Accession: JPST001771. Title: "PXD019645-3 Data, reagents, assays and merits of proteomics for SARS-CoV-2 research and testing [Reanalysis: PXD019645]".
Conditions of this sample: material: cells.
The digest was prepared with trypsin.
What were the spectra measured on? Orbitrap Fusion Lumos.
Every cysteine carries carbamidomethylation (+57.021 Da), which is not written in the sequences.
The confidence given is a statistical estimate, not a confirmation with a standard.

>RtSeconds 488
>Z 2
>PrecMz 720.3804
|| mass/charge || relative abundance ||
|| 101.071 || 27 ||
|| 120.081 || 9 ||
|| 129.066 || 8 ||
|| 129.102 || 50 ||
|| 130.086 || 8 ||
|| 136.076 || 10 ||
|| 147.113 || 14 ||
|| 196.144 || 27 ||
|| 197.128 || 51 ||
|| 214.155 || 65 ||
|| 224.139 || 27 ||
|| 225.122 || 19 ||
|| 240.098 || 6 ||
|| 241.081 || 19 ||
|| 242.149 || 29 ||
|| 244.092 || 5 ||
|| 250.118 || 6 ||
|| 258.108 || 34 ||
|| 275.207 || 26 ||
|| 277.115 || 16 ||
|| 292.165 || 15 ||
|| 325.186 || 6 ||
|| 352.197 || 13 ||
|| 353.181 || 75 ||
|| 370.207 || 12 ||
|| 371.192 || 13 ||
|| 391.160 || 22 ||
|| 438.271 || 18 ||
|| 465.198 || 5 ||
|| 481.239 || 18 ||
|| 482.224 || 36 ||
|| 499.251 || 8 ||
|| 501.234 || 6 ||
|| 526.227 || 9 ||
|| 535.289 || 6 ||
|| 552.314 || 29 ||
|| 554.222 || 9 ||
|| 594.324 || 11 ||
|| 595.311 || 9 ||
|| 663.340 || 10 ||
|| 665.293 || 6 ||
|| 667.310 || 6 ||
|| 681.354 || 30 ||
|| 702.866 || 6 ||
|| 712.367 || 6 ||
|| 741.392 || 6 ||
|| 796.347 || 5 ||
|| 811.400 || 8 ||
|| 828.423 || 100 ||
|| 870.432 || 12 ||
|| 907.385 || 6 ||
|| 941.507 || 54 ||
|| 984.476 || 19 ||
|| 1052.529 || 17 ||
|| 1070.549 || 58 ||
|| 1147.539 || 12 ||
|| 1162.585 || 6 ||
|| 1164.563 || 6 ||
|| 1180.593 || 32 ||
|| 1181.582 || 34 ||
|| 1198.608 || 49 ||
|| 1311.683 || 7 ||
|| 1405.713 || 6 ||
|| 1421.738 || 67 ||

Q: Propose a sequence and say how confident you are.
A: QLQEIFENYKK
Confidence: 0.99

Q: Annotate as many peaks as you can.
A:
a1 101.07
imm F 120.08
y1-H2O 129.10
y1-NH3 130.09
imm Y 136.08
y1 147.11
a2 214.16
b2-H2O 224.14
b2-NH3 225.12
internal QE-H2O 240.10
b2 242.15
internal EN 244.09
internal QE 258.11
y2 275.21
internal FE 277.12
internal YK 292.17
b3-H2O 352.20
b3-NH3 353.18
b3 370.21
internal LQE 371.19
internal FEN 391.16
y3 438.27
b4-H2O 481.24
b4-NH3 482.22
b4 499.25
y4-NH3 535.29
y4 552.31
internal FENY 554.22
b5-H2O 594.32
b5-NH3 595.31
y5-H2O 663.34
y5 681.35
b6-H2O 741.39
y6-NH3 811.40
y6 828.42
b7-H2O 870.43
y7 941.51
b8-H2O 984.48
y8-H2O 1052.53
y8 1070.55
b9-H2O 1147.54
y9-H2O 1180.59
y9-NH3 1181.58
y9 1198.61
y10 1311.68